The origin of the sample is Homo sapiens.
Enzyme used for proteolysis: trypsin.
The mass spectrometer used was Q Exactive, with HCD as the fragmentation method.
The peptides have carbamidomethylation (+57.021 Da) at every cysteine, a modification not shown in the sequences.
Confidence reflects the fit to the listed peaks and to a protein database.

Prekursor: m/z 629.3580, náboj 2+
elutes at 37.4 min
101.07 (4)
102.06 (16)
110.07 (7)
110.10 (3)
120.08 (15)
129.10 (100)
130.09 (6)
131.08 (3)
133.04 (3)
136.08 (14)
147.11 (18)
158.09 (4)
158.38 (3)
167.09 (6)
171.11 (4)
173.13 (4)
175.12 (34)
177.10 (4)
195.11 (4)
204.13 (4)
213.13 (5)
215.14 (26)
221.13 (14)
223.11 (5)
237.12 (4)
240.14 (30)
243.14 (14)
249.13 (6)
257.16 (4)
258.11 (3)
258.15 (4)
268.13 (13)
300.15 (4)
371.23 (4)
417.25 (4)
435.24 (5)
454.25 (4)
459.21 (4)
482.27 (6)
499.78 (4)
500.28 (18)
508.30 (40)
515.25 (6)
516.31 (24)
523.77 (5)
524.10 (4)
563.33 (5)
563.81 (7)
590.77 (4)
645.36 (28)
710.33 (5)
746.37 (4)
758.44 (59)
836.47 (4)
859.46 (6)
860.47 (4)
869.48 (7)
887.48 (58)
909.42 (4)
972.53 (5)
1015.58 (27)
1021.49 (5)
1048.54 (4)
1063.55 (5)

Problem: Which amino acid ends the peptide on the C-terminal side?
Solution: Arginine, i.e. R.

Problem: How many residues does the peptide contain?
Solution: Peptide length = 10 residues.

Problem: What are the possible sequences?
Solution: LEKEIEVLER, probability 0.99

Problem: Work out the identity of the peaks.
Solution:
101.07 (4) [unassigned]
102.06 (16) [Imm-E]
110.07 (7) [unassigned]
110.10 (3) [unassigned]
120.08 (15) [unassigned]
129.10 (100) [unassigned]
130.09 (6) [unassigned]
131.08 (3) [unassigned]
133.04 (3) [unassigned]
136.08 (14) [unassigned]
147.11 (18) [unassigned]
158.09 (4) [y1-NH3]
158.38 (3) [unassigned]
167.09 (6) [unassigned]
171.11 (4) [unassigned]
173.13 (4) [unassigned]
175.12 (34) [y1]
177.10 (4) [unassigned]
195.11 (4) [unassigned]
204.13 (4) [unassigned]
213.13 (5) [unassigned]
215.14 (26) [a2]
221.13 (14) [unassigned]
223.11 (5) [unassigned]
237.12 (4) [unassigned]
240.14 (30) [internal-EK-H2O]
243.14 (14) [b2]
249.13 (6) [unassigned]
257.16 (4) [unassigned]
258.11 (3) [unassigned]
258.15 (4) [internal-EK]
268.13 (13) [unassigned]
300.15 (4) [unassigned]
371.23 (4) [b3]
417.25 (4) [y3]
435.24 (5) [y7-H2O²⁺]
454.25 (4) [unassigned]
459.21 (4) [unassigned]
482.27 (6) [b4-H2O]
499.78 (4) [y8-NH3²⁺]
500.28 (18) [b4]
508.30 (40) [y8²⁺]
515.25 (6) [unassigned]
516.31 (24) [y4]
523.77 (5) [unassigned]
524.10 (4) [unassigned]
563.33 (5) [unassigned]
563.81 (7) [y9-H2O²⁺]
590.77 (4) [unassigned]
645.36 (28) [y5]
710.33 (5) [unassigned]
746.37 (4) [unassigned]
758.44 (59) [y6]
836.47 (4) [unassigned]
859.46 (6) [unassigned]
860.47 (4) [unassigned]
869.48 (7) [y7-H2O]
887.48 (58) [y7]
909.42 (4) [unassigned]
972.53 (5) [unassigned]
1015.58 (27) [y8]
1021.49 (5) [unassigned]
1048.54 (4) [unassigned]
1063.55 (5) [unassigned]

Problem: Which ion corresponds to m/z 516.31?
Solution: The peak at m/z 516.31 belongs to y4, i.e. the last 4 residues (VLER), charge 1+.